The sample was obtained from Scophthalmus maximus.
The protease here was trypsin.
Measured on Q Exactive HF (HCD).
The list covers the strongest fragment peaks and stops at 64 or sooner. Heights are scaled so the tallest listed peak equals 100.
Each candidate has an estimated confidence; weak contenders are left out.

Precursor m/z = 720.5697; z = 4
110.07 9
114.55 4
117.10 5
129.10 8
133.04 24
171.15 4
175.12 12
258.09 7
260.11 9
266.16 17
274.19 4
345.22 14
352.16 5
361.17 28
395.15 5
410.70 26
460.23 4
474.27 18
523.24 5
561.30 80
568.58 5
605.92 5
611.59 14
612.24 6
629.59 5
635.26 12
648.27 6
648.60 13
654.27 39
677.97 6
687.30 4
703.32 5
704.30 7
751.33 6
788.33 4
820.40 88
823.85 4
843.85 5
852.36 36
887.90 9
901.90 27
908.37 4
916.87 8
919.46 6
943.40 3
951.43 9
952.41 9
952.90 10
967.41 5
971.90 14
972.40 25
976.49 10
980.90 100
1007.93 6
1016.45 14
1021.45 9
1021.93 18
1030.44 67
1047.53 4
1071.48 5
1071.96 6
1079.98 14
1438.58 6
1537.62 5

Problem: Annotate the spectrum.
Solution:
  175.12 y1
  274.19 y2
  345.22 y3
  474.27 y4
  561.30 y5
  361.17 y6^2
  820.40 y7
  410.70 y7^2
  976.49 y9
  1047.53 y10
  258.09 b2
  395.15 b3
  523.24 b4
  460.23 b8^2
  751.33 b13^2
  916.87 b16^2
  611.59 b16^3
  635.26 b17^3
  980.90 b18^2
  1030.44 b19^2
  687.30 b19^3
  703.32 y6-H2O
  704.30 y6-NH3
  352.16 y6-H2O^2
  908.37 b16-NH3^2
  971.90 b18-H2O^2
  972.40 b18-NH3^2
  1021.93 b19-NH3^2
  133.04 a1
  260.11 int(VC[Carbamidomethyl])
  266.16 int(HK)
  110.07 immonium H

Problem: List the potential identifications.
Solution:
  C[Carbamidomethyl]PHKPLGENNC[Carbamidomethyl]GHSEDAGVVC[Carbamidomethyl]SEAVR - 0.99